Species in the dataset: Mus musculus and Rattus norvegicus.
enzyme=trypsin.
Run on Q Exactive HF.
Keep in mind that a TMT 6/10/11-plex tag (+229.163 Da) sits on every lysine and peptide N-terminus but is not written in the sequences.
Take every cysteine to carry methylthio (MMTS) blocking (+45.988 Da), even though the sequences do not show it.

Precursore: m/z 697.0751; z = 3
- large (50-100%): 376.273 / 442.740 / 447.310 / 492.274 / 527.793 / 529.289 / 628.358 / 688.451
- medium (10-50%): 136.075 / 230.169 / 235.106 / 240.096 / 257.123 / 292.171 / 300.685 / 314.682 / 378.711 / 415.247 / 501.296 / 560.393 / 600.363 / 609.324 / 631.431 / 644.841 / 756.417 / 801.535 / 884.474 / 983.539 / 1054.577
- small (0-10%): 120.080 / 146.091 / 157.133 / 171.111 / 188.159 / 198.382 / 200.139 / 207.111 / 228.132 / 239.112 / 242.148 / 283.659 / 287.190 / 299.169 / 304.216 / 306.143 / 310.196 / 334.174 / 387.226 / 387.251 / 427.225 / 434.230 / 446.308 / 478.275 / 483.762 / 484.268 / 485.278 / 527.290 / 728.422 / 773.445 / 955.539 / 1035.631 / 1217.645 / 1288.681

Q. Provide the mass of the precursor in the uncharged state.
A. Neutral mass = 3 × (m/z − 1.00728) = 2088.203 Da.

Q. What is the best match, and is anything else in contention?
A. GQNVQQVAYAIGALAK (99%)

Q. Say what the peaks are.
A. y1 = 376.273 | y2 = 447.310 | y3 = 560.393 | y4 = 631.431 | y5 = 688.451 | y6 = 801.535 | y8 = 1035.631 | b1 = 287.190 | b2 = 415.247 | b3 = 529.289 | b4 = 628.358 | b5 = 756.417 | b6 = 884.474 | b7 = 983.539 | b8 = 1054.577 | b9 = 1217.645 | b10 = 1288.681 | a2 = 387.251 | a3 = 501.296 | a4 = 600.363 | a5 = 728.422 | int. VA = 171.111 | int. VQ-CO = 200.139 | int. AY-CO = 207.111 | int. VQ = 228.132 | int. AY = 235.106 | int. AIG = 242.148 | int. QQ = 257.123 | int. QVA = 299.169 | int. AYA = 306.143 | int. VAY = 334.174 | int. QQVA = 427.225 | Imm-Y = 136.075 | intact tag = 230.169

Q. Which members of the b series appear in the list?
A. b1, b2, b3, b4, b5, b6, b7, b8, b9 and b10.